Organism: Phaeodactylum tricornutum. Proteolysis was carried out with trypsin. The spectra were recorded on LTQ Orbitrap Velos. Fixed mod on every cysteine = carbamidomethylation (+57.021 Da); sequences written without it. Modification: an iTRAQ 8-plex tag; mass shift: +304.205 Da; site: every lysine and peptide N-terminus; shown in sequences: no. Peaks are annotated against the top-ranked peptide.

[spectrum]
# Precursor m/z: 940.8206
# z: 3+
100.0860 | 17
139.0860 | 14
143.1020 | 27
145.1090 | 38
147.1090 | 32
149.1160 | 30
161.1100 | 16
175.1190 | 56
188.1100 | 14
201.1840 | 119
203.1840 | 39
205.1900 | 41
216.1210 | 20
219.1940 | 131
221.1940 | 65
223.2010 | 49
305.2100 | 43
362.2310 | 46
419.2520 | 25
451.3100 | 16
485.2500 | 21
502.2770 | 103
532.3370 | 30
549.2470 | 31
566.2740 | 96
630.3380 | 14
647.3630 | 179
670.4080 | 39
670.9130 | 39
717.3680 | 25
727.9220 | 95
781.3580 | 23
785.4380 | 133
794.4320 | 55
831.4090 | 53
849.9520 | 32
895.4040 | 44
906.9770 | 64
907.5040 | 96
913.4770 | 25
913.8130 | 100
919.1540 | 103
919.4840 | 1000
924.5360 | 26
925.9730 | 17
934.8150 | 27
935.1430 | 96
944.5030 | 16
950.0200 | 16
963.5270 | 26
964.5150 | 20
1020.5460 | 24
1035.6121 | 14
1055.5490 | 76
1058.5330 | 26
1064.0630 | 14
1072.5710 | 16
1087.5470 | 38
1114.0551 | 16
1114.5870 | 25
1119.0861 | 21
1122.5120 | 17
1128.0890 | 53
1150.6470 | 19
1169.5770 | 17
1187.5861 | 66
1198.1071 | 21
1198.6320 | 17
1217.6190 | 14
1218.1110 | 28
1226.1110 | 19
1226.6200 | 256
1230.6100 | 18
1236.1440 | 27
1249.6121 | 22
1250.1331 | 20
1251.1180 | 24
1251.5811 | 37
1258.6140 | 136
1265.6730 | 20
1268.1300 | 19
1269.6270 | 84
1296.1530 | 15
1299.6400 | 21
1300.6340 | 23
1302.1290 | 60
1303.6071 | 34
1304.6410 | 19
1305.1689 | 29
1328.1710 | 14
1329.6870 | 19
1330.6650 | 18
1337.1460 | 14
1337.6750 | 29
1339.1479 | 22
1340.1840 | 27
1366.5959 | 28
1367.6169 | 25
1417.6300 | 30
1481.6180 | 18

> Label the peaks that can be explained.
y1 +R at 175.1190, y4 +PFM(+15.99) at 566.2740, y6 +SQ at 781.3580, y7 +N at 895.4040, y9 +NI at 1122.5120, y10 +E at 1251.5811, y11 +D at 1366.5959, y12 +D at 1481.6180, y15++ +FLK at 1087.5470, b1 +G at 362.2310, b2 +G at 419.2520, b3 +L at 532.3370, b4 +D at 647.3630, b5 +F at 794.4320, b6 +L at 907.5040, b7++ +K at 670.4080, b8++ +D at 727.9220, b9++ +D at 785.4380, b10++ +E at 849.9520, b11++ +N at 906.9770, b12++ +I at 963.5270, b13++ +N at 1020.5460, b14++ +S at 1064.0630, b15++ +Q at 1128.0890, b17++ +PF at 1250.1331, y4-CH4SO at 502.2770, y4-NH3 at 549.2470, y6-CH4SO at 717.3680, y7-CH4SO at 831.4090, y9-CH4SO at 1058.5330, y12-CH4SO at 1417.6300, b14-NH3++ at 1055.5490, b15-H2O++ at 1119.0861, prec-CH4SO+++ at 919.4840, prec-H2O+++ at 934.8150, prec-NH3+++ at 935.1430, whole tag at 305.2100, b7++ M+1 at 670.9130

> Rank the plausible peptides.
GGLDFLKDDENINSQPFM(+15.99)R
Estimated probability: 0.99

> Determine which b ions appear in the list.
b1, b2, b3, b4, b5, b6, b7, b8, b9, b10, b11, b12, b13, b14, b15 and b17.

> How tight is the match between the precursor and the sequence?
Computed m/z 940.8197, giving +0.9 ppm error.

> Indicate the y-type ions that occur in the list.
y1, y4, y6, y7, y9, y10, y11, y12 and y15.